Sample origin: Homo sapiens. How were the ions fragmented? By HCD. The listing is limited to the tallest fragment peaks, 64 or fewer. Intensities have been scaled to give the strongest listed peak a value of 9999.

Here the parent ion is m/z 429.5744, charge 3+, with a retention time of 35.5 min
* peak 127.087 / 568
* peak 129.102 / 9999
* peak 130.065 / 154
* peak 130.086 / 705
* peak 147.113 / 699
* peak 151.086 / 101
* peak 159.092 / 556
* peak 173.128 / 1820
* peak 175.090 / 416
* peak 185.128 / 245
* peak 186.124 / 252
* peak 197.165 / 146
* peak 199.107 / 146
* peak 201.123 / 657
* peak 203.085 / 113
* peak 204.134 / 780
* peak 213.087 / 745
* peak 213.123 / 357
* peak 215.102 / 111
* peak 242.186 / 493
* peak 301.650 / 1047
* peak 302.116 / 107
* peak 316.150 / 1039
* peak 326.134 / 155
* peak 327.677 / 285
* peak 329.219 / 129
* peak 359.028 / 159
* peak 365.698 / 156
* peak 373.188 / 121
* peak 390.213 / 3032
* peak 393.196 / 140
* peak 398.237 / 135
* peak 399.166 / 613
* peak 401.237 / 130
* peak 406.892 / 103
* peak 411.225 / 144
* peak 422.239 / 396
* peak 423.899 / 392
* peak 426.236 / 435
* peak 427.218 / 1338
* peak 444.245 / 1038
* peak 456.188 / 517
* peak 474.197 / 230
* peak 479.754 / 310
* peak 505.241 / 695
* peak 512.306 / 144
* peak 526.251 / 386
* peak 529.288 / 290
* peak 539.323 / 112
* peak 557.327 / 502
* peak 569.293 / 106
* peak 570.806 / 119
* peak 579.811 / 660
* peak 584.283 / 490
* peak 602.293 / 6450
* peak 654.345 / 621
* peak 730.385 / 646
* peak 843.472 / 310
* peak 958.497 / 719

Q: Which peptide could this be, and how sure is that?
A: KTVDLKPDWGK - confident, 99%

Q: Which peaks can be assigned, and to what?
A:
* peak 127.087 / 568 [unassigned]
* peak 129.102 / 9999 [y1-H2O]
* peak 130.065 / 154 [unassigned]
* peak 130.086 / 705 [y1-NH3]
* peak 147.113 / 699 [y1]
* peak 151.086 / 101 [unassigned]
* peak 159.092 / 556 [Imm-W]
* peak 173.128 / 1820 [int TV-CO]
* peak 175.090 / 416 [unassigned]
* peak 185.128 / 245 [unassigned]
* peak 186.124 / 252 [y2-H2O]
* peak 197.165 / 146 [unassigned]
* peak 199.107 / 146 [unassigned]
* peak 201.123 / 657 [int TV]
* peak 203.085 / 113 [unassigned]
* peak 204.134 / 780 [y2]
* peak 213.087 / 745 [int PD]
* peak 213.123 / 357 [b2-NH3]
* peak 215.102 / 111 [int VD]
* peak 242.186 / 493 [int LK]
* peak 301.650 / 1047 [y5²⁺]
* peak 302.116 / 107 [int DW]
* peak 316.150 / 1039 [int TVD]
* peak 326.134 / 155 [unassigned]
* peak 327.677 / 285 [unassigned]
* peak 329.219 / 129 [b3]
* peak 359.028 / 159 [unassigned]
* peak 365.698 / 156 [y6²⁺]
* peak 373.188 / 121 [y3-NH3]
* peak 390.213 / 3032 [y3]
* peak 393.196 / 140 [unassigned]
* peak 398.237 / 135 [unassigned]
* peak 399.166 / 613 [int PDW]
* peak 401.237 / 130 [unassigned]
* peak 406.892 / 103 [unassigned]
* peak 411.225 / 144 [unassigned]
* peak 422.239 / 396 [y7²⁺]
* peak 423.899 / 392 [parent-NH3³⁺]
* peak 426.236 / 435 [b4-H2O]
* peak 427.218 / 1338 [b4-NH3]
* peak 444.245 / 1038 [b4]
* peak 456.188 / 517 [int PDWG]
* peak 474.197 / 230 [unassigned]
* peak 479.754 / 310 [y8²⁺]
* peak 505.241 / 695 [y4]
* peak 512.306 / 144 [unassigned]
* peak 526.251 / 386 [unassigned]
* peak 529.288 / 290 [y9²⁺]
* peak 539.323 / 112 [b5-H2O]
* peak 557.327 / 502 [b5]
* peak 569.293 / 106 [unassigned]
* peak 570.806 / 119 [b10²⁺]
* peak 579.811 / 660 [y10²⁺]
* peak 584.283 / 490 [y5-H2O]
* peak 602.293 / 6450 [y5]
* peak 654.345 / 621 [unassigned]
* peak 730.385 / 646 [y6]
* peak 843.472 / 310 [y7]
* peak 958.497 / 719 [y8]